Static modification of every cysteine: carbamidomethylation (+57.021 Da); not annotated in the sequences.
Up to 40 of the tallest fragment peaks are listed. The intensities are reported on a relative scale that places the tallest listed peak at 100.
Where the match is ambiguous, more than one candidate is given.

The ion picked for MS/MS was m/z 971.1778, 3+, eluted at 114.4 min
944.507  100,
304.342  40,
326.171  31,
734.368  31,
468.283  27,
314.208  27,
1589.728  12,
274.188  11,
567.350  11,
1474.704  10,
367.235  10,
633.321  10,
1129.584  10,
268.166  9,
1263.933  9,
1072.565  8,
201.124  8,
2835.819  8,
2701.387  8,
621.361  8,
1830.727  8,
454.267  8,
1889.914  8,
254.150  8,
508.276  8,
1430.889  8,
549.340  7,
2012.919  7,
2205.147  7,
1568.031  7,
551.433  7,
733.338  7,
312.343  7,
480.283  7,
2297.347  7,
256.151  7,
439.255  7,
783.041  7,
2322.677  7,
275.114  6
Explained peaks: y8 944.507, int PDL 326.171, y6 734.368, b5-H2O 468.283, b3 314.208, y14 1589.728, y2 274.188, b6-H2O 567.350, y13 1474.704, b4-H2O 367.235, y5 633.321, y10 1129.584, y9 1072.565, b2 201.124, int PDLI 439.255
Plausible peptides:
  SILATVPDLISLVDEDTGQPITTEEVR (90%)
Monoisotopic mass: 2910.5074 Da
Precursor mass error: +1.4 ppm
Intensity explained: 59%
Precursor neutral mass: 2910.512 Da
Residues the ladder does not order: S1-I2, A4-V13, E15-T17, P20-I21, T23-E25, V26-R27

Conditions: Digestion protease: trypsin. The experiment used Q Exactive as its mass spectrometer.